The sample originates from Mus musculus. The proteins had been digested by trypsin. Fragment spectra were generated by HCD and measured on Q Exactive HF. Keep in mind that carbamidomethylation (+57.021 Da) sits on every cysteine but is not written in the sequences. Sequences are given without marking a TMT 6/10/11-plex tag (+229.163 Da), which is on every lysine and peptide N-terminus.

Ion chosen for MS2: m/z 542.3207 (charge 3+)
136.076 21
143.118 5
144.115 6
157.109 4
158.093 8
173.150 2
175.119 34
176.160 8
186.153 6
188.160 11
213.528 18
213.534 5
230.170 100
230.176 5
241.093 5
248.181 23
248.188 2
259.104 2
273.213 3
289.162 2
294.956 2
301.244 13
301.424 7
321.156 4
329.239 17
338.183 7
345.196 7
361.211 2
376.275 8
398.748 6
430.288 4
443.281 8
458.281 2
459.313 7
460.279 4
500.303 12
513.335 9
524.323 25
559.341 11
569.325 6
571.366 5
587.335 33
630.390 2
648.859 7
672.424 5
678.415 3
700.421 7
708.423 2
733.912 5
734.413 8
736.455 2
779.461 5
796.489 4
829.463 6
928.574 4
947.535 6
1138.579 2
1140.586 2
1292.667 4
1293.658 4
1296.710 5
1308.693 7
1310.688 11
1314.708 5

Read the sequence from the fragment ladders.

The uncharged mass of the precursor at m/z 542.3207 (3+) is 1623.940 Da.

y series, read from the C-terminus, beginning at water plus a proton (19.018):
y1 175.119: +156.101 = R
y2 338.183: +163.064 = Y
y4 796.489: +458.306 = a gap that may be K(+229.16) + T (this step gives no order)
y(n) 1296.710: +500.221 = an unread stretch
Beyond the last y ion, up to the whole peptide (MH+): 328.24 = V with the terminal +229.16

In the b series, reading runs from the N-terminus and begins at a proton (1.007):
b1 329.239: +328.232 = V with the terminal +229.16
b2 443.281: +114.042 = N
b3 500.303: +57.022 = G
b4 587.335: +87.032 = S
b5 700.421: +113.086 = L/I
b6 829.463: +129.042 = E

Partial sequence: VNGSLE(458.306 Da)YR. Mass does not tell L from I, so L stands for either.

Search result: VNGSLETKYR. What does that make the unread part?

TK[TMT6plex] weighs 458.306, for the gap of 458.306.
Its calculated mass is 1623.935 Da, and the precursor gives 1623.940.

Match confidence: 0.99
Ions assigned: immonium Y 136.076 | y1-H2O 157.109 | y1-NH3 158.093 | y1 175.119 | whole tag 230.170 | internal NGS-H2O 241.093 | internal NGS 259.104 | a1 301.244 | y2-NH3 321.156 | b1 329.239 | y2 338.183 | y4 2+ 398.748 | b2 443.281 | b3 500.303 | a4 559.341 | b4-H2O 569.325 | b4 587.335 | y9 2+ 648.859 | a5 672.424 | y3-NH3 678.415 | b5 700.421 | y4-NH3 779.461 | y4 796.489 | b6 829.463 | y9 1296.710